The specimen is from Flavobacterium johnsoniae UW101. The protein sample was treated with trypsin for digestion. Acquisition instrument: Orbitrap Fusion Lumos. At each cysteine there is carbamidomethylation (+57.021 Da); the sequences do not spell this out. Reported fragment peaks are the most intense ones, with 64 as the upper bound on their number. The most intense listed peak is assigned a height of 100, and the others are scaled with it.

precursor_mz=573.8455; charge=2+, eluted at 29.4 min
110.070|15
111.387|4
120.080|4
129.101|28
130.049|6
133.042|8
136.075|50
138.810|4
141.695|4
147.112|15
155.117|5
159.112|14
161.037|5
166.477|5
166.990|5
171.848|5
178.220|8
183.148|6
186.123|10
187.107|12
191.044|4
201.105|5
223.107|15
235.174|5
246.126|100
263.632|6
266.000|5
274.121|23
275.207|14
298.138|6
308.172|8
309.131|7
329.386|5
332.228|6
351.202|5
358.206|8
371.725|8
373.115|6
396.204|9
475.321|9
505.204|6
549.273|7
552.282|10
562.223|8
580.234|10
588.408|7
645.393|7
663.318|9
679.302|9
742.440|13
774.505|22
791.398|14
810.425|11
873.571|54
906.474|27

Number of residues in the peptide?
Peptide length = 10 residues.

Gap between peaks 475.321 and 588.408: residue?
It works out to 113.087, which fits leucine or isoleucine (L/I) (residue mass 113.084).

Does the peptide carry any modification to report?
No.

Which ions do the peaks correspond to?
{"y1-H2O": 129.101, "a1": 133.042, "y1": 147.112, "a2": 246.126, "b2": 274.121, "y2": 275.207, "y4": 475.321, "y5": 588.408, "y7": 774.505, "y8": 873.571}

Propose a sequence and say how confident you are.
{"CIVSVLSIKK": "99%"}

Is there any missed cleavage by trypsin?
1 (after K9).

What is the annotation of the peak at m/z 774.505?
m/z 774.505 represents y7, namely the last 7 residues (SVLSIKK), charge 1+.

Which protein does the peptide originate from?
Ribosomal RNA small subunit methyltransferase E (Fjoh_4594, A5FB28), residues 60 to 69.